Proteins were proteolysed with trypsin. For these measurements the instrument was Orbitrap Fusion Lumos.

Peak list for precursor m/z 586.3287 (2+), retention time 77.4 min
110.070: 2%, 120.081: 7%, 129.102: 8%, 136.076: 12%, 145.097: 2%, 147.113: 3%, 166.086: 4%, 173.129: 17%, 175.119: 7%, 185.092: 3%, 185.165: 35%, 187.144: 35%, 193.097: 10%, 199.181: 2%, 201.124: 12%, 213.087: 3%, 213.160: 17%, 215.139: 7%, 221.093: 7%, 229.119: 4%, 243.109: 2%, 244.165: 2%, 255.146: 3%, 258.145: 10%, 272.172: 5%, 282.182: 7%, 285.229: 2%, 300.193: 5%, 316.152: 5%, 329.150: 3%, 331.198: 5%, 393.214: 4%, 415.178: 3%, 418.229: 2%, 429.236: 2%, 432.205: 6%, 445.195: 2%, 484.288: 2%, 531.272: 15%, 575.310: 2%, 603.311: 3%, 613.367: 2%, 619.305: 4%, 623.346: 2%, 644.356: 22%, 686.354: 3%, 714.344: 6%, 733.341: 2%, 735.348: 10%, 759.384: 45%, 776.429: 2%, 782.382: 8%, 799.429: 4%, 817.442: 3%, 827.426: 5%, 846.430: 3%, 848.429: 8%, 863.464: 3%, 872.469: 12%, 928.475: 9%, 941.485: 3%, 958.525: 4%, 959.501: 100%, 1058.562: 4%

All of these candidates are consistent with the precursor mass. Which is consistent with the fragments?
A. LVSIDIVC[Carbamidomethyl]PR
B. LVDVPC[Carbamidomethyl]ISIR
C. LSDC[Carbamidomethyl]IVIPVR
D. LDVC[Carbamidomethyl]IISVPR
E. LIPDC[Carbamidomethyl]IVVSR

Final answer: A, LVSIDIVC[Carbamidomethyl]PR.

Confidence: confident, 99%
Assigned peaks: y_1 at 175.12, y_2 at 272.17, y_3 at 432.21, y_4 at 531.27, y_5 at 644.36, y_6 at 759.38, y_7 at 872.47, y_8 at 959.50, y_9 at 1058.56, b_2 at 213.16, b_3 at 300.19, y_2-NH3 at 255.15, y_3-NH3 at 415.18, y_8-H2O at 941.49, b_3-H2O at 282.18, a_2 at 185.17, SI-CO internal at 173.13, SI internal at 201.12, ID internal at 229.12, SID internal at 316.15, SIDI internal at 429.24